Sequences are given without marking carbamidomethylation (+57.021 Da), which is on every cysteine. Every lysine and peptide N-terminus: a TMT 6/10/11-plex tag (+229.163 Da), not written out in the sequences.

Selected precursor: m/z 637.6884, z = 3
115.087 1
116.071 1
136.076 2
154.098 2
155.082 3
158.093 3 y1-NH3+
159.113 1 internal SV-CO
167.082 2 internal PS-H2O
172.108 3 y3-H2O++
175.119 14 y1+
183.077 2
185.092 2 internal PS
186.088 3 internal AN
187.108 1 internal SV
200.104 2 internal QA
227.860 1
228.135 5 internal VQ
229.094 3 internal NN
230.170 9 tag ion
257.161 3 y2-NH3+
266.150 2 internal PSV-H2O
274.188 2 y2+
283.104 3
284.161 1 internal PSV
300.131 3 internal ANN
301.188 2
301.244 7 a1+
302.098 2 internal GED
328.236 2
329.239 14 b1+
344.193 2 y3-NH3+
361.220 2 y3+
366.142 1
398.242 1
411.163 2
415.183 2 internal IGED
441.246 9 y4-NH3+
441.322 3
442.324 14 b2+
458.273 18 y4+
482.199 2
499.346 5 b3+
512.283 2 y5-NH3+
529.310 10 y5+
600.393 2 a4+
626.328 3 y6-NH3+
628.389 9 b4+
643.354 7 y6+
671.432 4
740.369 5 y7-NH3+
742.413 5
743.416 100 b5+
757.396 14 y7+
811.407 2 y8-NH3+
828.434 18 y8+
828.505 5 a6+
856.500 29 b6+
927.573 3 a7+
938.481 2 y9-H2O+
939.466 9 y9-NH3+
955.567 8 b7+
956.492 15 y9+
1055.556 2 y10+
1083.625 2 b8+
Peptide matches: {"VIGEDLVQANNAPSVR": 0.99}
Formula: C79[13C]4H140N23[15N]O27 | Calculated mass: 1910.0424 Da | Bonds covered: 15 of 15 | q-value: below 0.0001 | Organism: Drosophila melanogaster | Observed mass: 1910.043 Da

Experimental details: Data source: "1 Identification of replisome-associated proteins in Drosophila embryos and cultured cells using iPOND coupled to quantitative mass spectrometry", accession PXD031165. Species sampled: Drosophila melanogaster. Protein digestion was performed with trypsin. The fragments were produced by HCD.